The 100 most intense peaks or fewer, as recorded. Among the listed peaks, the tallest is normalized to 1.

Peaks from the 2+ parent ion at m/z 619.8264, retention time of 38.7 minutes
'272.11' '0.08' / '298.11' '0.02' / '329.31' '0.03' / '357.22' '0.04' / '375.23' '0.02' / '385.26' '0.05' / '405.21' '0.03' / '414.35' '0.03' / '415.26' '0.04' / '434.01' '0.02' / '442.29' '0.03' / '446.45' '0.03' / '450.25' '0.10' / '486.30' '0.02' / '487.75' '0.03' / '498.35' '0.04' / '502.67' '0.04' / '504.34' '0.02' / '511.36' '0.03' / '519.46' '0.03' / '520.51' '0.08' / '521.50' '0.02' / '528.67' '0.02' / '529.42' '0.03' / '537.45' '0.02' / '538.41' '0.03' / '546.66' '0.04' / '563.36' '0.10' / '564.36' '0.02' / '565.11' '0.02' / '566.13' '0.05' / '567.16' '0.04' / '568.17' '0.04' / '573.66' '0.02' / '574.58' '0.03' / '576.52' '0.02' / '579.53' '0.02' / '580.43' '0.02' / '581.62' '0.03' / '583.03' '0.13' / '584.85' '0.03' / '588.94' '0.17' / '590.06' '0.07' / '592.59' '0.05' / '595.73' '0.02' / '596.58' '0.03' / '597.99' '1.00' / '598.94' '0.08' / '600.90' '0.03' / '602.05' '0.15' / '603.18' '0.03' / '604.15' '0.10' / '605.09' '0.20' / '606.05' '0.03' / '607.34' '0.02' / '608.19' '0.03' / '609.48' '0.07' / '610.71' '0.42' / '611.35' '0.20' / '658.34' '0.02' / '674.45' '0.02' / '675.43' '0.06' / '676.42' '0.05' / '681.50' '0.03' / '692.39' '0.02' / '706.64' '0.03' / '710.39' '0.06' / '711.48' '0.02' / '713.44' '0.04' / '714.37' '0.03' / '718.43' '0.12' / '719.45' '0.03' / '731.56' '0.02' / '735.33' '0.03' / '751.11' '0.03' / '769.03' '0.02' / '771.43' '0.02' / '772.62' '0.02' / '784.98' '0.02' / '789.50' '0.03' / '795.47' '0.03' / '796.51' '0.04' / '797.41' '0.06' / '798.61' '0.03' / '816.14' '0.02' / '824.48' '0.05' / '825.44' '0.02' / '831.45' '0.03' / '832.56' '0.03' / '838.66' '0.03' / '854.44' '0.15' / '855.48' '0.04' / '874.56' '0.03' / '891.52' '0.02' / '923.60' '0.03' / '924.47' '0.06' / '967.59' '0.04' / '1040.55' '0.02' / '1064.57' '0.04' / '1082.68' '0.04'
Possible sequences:
- VGDLGSFISTSR (very likely, 90%)
Modifications: none | Explained intensity: 23% | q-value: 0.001 | Precursor neutral mass: 1237.638 Da | Residues the ladder does not order: V1-D3, S9-R12
Marked peaks: 272.11 (b3) | 357.22 (a4) | 385.26 (b4) | 442.29 (b5) | 450.25 (y4) | 563.36 (y5) | 564.36 (y5 M+1) | 610.71 (precursor-H2O^2+) | 658.34 (b7-H2O) | 692.39 (y6-H2O) | 710.39 (y6) | 711.48 (y6 M+1) | 771.43 (b8-H2O) | 789.50 (b8) | 797.41 (y7) | 798.61 (y7 M+1) | 854.44 (y8) | 855.48 (y8 M+1) | 967.59 (y9)

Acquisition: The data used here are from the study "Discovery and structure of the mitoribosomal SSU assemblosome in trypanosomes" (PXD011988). The sample is from Trypanosoma brucei brucei TREU927. Experimental condition: strain: TREU927; material: affinity-purified mitoribosomal small subunit assembly intermediate. Digested with trypsin. Data acquired on LTQ Orbitrap Elite. Expect fragment mass errors of up to 0.5 m/z.